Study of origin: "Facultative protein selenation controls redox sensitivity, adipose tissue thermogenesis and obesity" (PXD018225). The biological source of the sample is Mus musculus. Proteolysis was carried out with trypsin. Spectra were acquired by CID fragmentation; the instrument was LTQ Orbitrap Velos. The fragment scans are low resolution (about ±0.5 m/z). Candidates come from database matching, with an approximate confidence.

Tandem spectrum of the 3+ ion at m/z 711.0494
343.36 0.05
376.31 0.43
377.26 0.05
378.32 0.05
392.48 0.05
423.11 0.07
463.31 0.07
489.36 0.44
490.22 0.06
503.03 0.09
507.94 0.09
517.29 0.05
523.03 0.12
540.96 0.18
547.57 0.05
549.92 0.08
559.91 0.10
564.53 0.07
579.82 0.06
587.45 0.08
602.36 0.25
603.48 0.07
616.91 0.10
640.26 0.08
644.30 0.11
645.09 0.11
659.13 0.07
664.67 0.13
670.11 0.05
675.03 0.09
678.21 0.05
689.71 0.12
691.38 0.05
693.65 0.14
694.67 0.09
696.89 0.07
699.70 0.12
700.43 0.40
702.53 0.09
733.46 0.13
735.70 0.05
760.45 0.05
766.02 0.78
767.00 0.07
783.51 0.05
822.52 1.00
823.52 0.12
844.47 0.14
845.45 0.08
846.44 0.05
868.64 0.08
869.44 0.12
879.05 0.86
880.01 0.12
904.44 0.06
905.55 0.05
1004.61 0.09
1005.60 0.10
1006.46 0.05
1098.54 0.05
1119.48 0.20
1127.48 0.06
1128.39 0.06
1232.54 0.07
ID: [+229.1629]-IPM[+15.9949]PVNFNEPLSMLQR
ID confidence: 90%
Alternatives: none
Calculated mass: 2130.1169 Da
Share of listed intensity explained: 10%
Cleavages seen: 6 of 15
Precursor neutral mass: 2130.126 Da
Peak identities: 343.36 [b1]; 523.03 [b7++]; 579.82 [b8++]; 587.45 [b3]; 644.30 [b9++]; 675.03 [y11++]; 783.51 [b5]; 844.47 [y7]; 845.45 [y7 isotope]; 869.44 [a6]